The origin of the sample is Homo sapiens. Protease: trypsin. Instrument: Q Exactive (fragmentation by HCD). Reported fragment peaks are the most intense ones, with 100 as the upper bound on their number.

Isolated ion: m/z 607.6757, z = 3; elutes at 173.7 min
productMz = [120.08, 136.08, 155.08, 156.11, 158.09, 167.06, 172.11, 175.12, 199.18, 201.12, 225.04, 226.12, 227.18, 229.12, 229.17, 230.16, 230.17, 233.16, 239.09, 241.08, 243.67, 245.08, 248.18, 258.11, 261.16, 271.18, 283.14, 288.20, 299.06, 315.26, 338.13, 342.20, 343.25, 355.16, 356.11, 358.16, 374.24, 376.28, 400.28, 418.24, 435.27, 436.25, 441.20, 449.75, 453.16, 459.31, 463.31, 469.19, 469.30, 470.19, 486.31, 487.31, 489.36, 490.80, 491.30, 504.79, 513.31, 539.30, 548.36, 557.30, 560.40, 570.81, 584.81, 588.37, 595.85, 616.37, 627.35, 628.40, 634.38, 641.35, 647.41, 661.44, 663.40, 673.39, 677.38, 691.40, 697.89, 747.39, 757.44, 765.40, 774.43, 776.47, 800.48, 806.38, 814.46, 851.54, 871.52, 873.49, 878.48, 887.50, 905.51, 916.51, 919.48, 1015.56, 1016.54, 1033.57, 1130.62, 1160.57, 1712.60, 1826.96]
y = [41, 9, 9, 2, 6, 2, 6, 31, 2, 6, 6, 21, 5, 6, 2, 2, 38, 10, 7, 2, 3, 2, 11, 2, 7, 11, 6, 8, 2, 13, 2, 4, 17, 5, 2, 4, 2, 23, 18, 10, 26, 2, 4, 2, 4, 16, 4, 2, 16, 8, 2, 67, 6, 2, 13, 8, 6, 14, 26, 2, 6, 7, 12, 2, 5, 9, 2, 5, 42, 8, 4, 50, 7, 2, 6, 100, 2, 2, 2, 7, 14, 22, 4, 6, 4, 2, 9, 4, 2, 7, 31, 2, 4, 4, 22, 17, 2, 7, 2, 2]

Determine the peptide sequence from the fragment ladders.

The neutral mass calculated from the precursor m/z 607.6757 and charge 3+ is 1820.005 Da.

With water plus a proton (19.018) as the starting point, the y ladder from the C-terminus reads:
y1 175.12: +156.10 = R
y2 288.20: +113.08 = L/I
y3 435.27: +147.07 = F
y4 548.36: +113.09 = L/I
y5 661.44: +113.08 = L/I
y6 776.47: +115.03 = D
y7 905.51: +129.04 = E
y8 1033.57: +128.06 = Q
y9 1130.62: +97.05 = P
How far from the last y ion to MH+? 690.39 = a gap, left open

From the N-terminus, the b series, with one proton (1.007) as its origin:
b1 343.25: +342.24 = L/I with the terminal +229.16
b2 400.28: +57.03 = G
b3 487.31: +87.03 = S
b4 634.38: +147.07 = F
b5 691.40: +57.02 = G
b7 916.51: +225.11 = perhaps P + Q (order unknown)
b9 1160.57: +244.06 = perhaps D + E (order unknown)

The peptide that matches is (+229.16)-IGSFGPQEDLLFLR, with a calculated mass of 1820.004 Da. The steps do not tell L from I, so the letters chosen there are not shown by the ladders.

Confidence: confident, 99%
Assignments: [(120.08, "immonium F"), (155.08, "internal GP"), (158.09, "y1-NH3"), (175.12, "y1"), (199.18, "internal LL-CO"), (201.12, "internal DL-CO"), (226.12, "internal PQ"), (227.18, "internal LL"), (229.12, "internal DL"), (230.17, "cleaved tag"), (233.16, "internal LF-CO"), (245.08, "internal ED"), (258.11, "internal QE"), (261.16, "internal LF"), (271.18, "y2-NH3"), (283.14, "internal GPQ"), (288.20, "y2"), (315.26, "a1"), (342.20, "internal DLL"), (343.25, "b1"), (355.16, "internal PQE"), (358.16, "internal EDL"), (374.24, "internal LLF"), (400.28, "b2"), (418.24, "y3-NH3"), (435.27, "y3"), (459.31, "a3"), (469.30, "b3-H2O"), (470.19, "internal PQED"), (487.31, "b3"), (548.36, "y4"), (557.30, "y9-NH3(2+)"), (616.37, "b4-H2O"), (634.38, "b4"), (661.44, "y5"), (663.40, "a5"), (673.39, "b5-H2O"), (691.40, "b5"), (776.47, "y6"), (887.50, "y7-H2O"), (905.51, "y7"), (916.51, "b7"), (1015.56, "y8-H2O"), (1016.54, "y8-NH3"), (1033.57, "y8"), (1130.62, "y9"), (1160.57, "b9")]